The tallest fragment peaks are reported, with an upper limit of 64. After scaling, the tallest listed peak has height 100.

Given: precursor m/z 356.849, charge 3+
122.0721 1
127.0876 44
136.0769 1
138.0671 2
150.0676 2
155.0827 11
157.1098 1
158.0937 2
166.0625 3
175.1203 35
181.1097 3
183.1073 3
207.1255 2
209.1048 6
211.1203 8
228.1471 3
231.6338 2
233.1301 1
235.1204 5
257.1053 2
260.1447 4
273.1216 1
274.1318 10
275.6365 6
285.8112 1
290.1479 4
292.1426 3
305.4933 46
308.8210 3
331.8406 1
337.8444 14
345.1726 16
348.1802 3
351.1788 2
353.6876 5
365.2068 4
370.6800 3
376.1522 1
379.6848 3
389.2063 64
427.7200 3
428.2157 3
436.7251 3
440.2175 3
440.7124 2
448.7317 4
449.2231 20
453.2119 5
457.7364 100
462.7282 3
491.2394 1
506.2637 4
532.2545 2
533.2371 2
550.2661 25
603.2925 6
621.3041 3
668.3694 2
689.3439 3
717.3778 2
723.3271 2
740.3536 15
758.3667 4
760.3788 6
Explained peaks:
y1 +R	175.1203
y2 +D	290.1479
y3 +Y	453.2119
y4 +P	550.2661
y4(2+)	275.6365
y5(2+) +R	353.6876
y6(2+) +A	389.2063
y7(2+) +H	457.7364
y7(3+)	305.4933
y8(2+) +P	506.2637
y8(3+)	337.8444
b2 +GP	155.0827
b3 +H	292.1426
b5(2+) +AR	260.1447
y1-H2O	157.1098
y1-NH3	158.0937
y2-NH3	273.1216
y4-H2O	532.2545
y4-NH3	533.2371
y5-NH3	689.3439
y6-NH3	760.3788
y7-H2O(2+)	448.7317
y7-NH3(2+)	449.2231
b3-H2O	274.1318
b4-H2O	345.1726
a2	127.0876
precursor-NH3(3+)	351.1788
internal HA-CO	181.1097
internal PH-CO	207.1255
internal HA	209.1048
internal AR	228.1471
internal PH	235.1204
internal HAR	365.2068
internal PYD	376.1522
imm Y	136.0769
Peptide call: GPHARPYDR
ID confidence: near certain, 99%
Mods: none; Bond coverage: 8 of 8; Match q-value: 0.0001; Protein: La-related protein 1-like (LOC113508673, A0A7E5X2W4); Precursor neutral mass: 1067.525 Da; Order not shown by the fragments: none

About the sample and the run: Species of origin: Trichoplusia ni. Experimental condition: strain: High Five cells; material: purified recombinant human UBR4/KCMF1/CALM1 complex with copurified insect proteins; extract: HisTrap affinity and size-exclusion purification. The digestion used trypsin. Instrument: Orbitrap Exploris 480; fragmentation: HCD.